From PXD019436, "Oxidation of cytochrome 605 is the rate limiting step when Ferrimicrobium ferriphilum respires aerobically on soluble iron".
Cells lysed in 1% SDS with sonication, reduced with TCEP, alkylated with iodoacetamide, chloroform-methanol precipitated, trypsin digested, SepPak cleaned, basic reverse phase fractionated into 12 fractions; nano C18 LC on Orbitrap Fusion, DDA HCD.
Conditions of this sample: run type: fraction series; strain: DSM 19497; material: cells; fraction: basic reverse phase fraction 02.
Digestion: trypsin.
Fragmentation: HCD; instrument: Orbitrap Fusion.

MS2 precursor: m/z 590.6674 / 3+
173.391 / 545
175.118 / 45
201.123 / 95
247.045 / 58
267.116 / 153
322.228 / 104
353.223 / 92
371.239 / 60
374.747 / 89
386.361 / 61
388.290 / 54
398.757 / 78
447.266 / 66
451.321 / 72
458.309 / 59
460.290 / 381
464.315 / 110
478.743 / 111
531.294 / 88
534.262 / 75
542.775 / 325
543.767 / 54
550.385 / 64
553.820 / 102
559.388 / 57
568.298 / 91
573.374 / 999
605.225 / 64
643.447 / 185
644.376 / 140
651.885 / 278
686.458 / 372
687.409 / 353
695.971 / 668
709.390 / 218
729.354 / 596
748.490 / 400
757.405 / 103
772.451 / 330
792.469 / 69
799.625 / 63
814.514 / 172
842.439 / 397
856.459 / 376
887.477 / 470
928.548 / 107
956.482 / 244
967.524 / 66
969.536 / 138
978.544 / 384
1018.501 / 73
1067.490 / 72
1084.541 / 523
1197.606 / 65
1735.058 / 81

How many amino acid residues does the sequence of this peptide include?
15 amino acid residues.

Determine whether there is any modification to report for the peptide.
None.

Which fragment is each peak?
y1 +R: 175.118
y4 +ATI: 460.290
y5 +L: 573.374
y6 +I: 686.458
y7 +Q: 814.514
y8 +N: 928.548
b3 +RIT: 371.239
b6 +QDD: 729.354
b7 +L: 842.439
b8 +N: 956.482
b8++: 478.743
b9 +Q: 1084.541
b9++: 542.775
y7-H2O++: 398.757
b9-NH3++: 534.262

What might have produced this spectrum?
RITQDDLNQILATIR, probability 99%

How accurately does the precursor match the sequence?
Compared with the calculated m/z (590.6671), the error amounts to +0.5 ppm.